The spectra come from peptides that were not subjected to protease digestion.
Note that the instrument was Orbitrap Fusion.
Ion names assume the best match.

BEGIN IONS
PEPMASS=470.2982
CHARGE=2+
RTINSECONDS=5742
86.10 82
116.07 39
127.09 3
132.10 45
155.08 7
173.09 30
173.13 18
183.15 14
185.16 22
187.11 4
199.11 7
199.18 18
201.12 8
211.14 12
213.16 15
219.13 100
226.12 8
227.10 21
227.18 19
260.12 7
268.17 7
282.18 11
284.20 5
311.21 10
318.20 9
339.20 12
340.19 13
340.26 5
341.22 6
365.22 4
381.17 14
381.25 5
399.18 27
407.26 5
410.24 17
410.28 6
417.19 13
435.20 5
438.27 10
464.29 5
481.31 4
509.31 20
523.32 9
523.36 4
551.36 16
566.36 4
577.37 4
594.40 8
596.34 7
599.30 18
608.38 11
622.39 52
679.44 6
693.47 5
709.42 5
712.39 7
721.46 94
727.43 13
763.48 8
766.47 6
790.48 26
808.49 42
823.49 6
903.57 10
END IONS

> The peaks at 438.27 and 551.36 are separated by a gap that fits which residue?
For a gap of 113.09, the match is leucine or isoleucine (L/I), with residue mass 113.08.

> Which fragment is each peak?
imm. L/I (86.10), internal-GP-CO (127.09), y1 (132.10), internal-GP (155.08), internal-PL-CO (183.15), a2 (185.16), internal-VS (187.11), y2-H2O (201.12), internal-PL (211.14), b2 (213.16), y2 (219.13), internal-AGP (226.12), internal-GPL (268.17), internal-PLA (282.18), b3 (284.20), y3 (318.20), internal-LAGP (339.20), b4 (341.22), internal-PLAV (381.25), a5 (410.28), b5 (438.27), a6 (523.36), b6 (551.36), a7 (594.40), b7 (622.39), a8 (693.47), y8-H2O (709.42), b8 (721.46), y8 (727.43), b9-H2O (790.48), b9 (808.49)

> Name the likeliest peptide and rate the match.
1) VLAGPLAVSL [99%]

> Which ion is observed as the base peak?
Ion: y2. m/z: 219.13. Corresponds to the last 2 residues (SL), charge 1+.

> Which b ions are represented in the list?
b2, b3, b4, b5, b6, b7, b8 and b9.

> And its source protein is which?
Semaphorin-5B (SEMA5B, Q9P283), residues 60 to 69.